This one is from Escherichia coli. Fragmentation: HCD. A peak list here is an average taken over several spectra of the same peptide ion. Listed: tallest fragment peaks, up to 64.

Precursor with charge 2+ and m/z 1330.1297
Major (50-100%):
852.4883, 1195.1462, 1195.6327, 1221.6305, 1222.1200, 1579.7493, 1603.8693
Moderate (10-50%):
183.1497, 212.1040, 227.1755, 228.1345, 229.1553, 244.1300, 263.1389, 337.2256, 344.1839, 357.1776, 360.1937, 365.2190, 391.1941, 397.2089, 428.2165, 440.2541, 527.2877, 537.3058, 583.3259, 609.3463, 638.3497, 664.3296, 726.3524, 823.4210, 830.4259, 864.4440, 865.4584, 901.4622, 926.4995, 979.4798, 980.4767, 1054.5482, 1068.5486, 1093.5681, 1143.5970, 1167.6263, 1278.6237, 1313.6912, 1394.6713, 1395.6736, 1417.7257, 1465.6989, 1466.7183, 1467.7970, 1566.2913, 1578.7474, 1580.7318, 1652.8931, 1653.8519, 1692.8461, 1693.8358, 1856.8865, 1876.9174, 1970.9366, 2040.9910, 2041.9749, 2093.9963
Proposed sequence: VQEYVANYIN[Deamidated]ADWIDSLTATSER - medium, 80%; else VQEYVAN[Deamidated]YINADWIDSLTATSER - very low, 10%
Too few site-determining ions to place the modification firmly.
Assigned peaks under the best match: 1579.7493 = y14, 1580.7318 = y14 13C, 2041.9749 = y18 13C, 357.1776 = b3, 1693.8358 = y15 13C, 1278.6237 = y11, 1692.8461 = y15, 664.3296 = y6, 864.4440 = y8, 980.4767 = y9 13C, 865.4584 = y8 13C, 979.4798 = y9, 391.1941 = y3, 2040.9910 = y18, 228.1345 = b2